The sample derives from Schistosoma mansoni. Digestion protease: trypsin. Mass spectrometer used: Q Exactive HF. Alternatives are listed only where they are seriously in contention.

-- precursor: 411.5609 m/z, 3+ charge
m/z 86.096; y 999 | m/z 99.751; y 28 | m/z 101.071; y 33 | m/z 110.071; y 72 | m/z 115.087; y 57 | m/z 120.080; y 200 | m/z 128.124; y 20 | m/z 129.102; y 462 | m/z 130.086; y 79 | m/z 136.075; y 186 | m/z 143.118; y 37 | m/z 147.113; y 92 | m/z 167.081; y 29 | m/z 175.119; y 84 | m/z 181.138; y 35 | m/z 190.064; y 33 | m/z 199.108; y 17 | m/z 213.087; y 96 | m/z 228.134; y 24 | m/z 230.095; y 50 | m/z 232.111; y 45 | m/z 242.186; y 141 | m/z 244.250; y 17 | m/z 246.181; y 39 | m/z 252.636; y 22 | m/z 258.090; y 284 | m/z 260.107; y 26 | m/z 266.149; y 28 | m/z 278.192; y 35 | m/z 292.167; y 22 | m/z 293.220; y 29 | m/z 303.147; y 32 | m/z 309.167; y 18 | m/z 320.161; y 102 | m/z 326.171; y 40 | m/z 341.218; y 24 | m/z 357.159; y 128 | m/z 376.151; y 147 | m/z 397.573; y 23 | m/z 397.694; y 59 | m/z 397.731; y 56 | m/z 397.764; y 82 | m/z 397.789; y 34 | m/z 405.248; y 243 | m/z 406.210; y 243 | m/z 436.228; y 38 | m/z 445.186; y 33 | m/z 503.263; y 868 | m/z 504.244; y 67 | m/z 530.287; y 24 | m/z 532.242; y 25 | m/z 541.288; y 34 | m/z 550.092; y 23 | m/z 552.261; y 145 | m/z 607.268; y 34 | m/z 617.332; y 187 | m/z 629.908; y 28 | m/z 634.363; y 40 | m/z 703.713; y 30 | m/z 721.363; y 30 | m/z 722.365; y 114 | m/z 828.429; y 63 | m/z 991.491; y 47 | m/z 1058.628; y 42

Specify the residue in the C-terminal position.
The residue is lysine (K).

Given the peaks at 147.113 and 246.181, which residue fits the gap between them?
The gap amounts to 99.068; the matching residue is valine (V) at residue mass 99.068.

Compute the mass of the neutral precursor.
Subtract 1.00728 from the m/z and multiply the result by 3: 1231.661 Da.

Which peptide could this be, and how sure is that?
LKYPDLPC[Carbamidomethyl]VK (confident, 99%)

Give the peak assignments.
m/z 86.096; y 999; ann imm(L/I) | m/z 99.751; y 28; ann unassigned | m/z 101.071; y 33; ann unassigned | m/z 110.071; y 72; ann unassigned | m/z 115.087; y 57; ann unassigned | m/z 120.080; y 200; ann unassigned | m/z 128.124; y 20; ann unassigned | m/z 129.102; y 462; ann y1-H2O | m/z 130.086; y 79; ann y1-NH3 | m/z 136.075; y 186; ann imm(Y) | m/z 143.118; y 37; ann unassigned | m/z 147.113; y 92; ann y1 | m/z 167.081; y 29; ann unassigned | m/z 175.119; y 84; ann unassigned | m/z 181.138; y 35; ann unassigned | m/z 190.064; y 33; ann unassigned | m/z 199.108; y 17; ann unassigned | m/z 213.087; y 96; ann internal-PD | m/z 228.134; y 24; ann unassigned | m/z 230.095; y 50; ann internal-PC[Carbamidomethyl]-CO | m/z 232.111; y 45; ann internal-C[Carbamidomethyl]V-CO | m/z 242.186; y 141; ann b2 | m/z 244.250; y 17; ann unassigned | m/z 246.181; y 39; ann y2 | m/z 252.636; y 22; ann unassigned | m/z 258.090; y 284; ann internal-PC[Carbamidomethyl] | m/z 260.107; y 26; ann internal-C[Carbamidomethyl]V | m/z 266.149; y 28; ann unassigned | m/z 278.192; y 35; ann unassigned | m/z 292.167; y 22; ann internal-KY | m/z 293.220; y 29; ann unassigned | m/z 303.147; y 32; ann unassigned | m/z 309.167; y 18; ann b5^2 | m/z 320.161; y 102; ann unassigned | m/z 326.171; y 40; ann internal-PDL | m/z 341.218; y 24; ann unassigned | m/z 357.159; y 128; ann internal-PC[Carbamidomethyl]V | m/z 376.151; y 147; ann internal-YPD | m/z 397.573; y 23; ann unassigned | m/z 397.694; y 59; ann unassigned | m/z 397.731; y 56; ann unassigned | m/z 397.764; y 82; ann unassigned | m/z 397.789; y 34; ann unassigned | m/z 405.248; y 243; ann b3 | m/z 406.210; y 243; ann y3 | m/z 436.228; y 38; ann unassigned | m/z 445.186; y 33; ann unassigned | m/z 503.263; y 868; ann y4 | m/z 504.244; y 67; ann internal-KYPD | m/z 530.287; y 24; ann unassigned | m/z 532.242; y 25; ann unassigned | m/z 541.288; y 34; ann unassigned | m/z 550.092; y 23; ann unassigned | m/z 552.261; y 145; ann unassigned | m/z 607.268; y 34; ann unassigned | m/z 617.332; y 187; ann b5 | m/z 629.908; y 28; ann unassigned | m/z 634.363; y 40; ann unassigned | m/z 703.713; y 30; ann unassigned | m/z 721.363; y 30; ann unassigned | m/z 722.365; y 114; ann unassigned | m/z 828.429; y 63; ann y7 | m/z 991.491; y 47; ann y8 | m/z 1058.628; y 42; ann unassigned

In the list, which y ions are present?
y1, y2, y3, y4, y7 and y8.

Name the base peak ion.
That peak, m/z 86.096, is imm(L/I): the immonium ion of leucine or isoleucine.

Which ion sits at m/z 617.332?
Ion b5 is the peak at m/z 617.332: the first 5 residues (LKYPD), charge 1+.